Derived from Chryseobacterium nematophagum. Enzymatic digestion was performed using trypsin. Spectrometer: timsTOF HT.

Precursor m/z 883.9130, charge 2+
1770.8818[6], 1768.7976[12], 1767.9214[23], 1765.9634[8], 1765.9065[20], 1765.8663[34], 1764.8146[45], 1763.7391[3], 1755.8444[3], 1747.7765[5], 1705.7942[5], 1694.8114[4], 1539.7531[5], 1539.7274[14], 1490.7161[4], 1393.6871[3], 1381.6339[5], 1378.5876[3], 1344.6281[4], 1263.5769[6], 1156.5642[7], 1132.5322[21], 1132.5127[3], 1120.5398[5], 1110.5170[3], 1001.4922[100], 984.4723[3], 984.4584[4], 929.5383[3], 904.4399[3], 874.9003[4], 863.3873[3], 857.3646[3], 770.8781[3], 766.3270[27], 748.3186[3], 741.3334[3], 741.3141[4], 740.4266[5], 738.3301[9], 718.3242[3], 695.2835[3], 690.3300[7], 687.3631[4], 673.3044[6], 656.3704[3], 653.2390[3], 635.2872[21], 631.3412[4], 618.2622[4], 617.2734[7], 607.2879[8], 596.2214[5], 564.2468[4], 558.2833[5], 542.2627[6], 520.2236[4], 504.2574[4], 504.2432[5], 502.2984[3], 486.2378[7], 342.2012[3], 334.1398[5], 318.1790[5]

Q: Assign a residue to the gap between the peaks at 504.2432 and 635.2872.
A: A residue mass of 131.0405, that of methionine (M), matches the observed gap of 131.0440.

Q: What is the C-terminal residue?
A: The residue is lysine (K).

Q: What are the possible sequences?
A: GLFADMMPGTDEQLNK, 0.99

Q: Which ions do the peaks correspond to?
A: 318.1790 = b3, 334.1398 = FAD internal, 486.2378 = b5-H2O, 502.2984 = y4, 504.2432 = b5, 607.2879 = a6, 617.2734 = b6-H2O, 631.3412 = y5, 635.2872 = b6, 738.3301 = a7, 748.3186 = b7-H2O, 766.3270 = b7, 863.3873 = b8, 874.9003 = p-H2O²⁺, 904.4399 = y8, 984.4584 = y9-NH3, 1001.4922 = y9, 1132.5322 = y10, 1263.5769 = y11, 1378.5876 = y12

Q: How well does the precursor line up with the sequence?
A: The calculated m/z comes out at 883.9080, for an error of +5.6 ppm.

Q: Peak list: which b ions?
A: b3, b5, b6, b7 and b8.

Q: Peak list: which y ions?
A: y4, y5, y8, y9, y10, y11 and y12.

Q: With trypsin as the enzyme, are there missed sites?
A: Zero.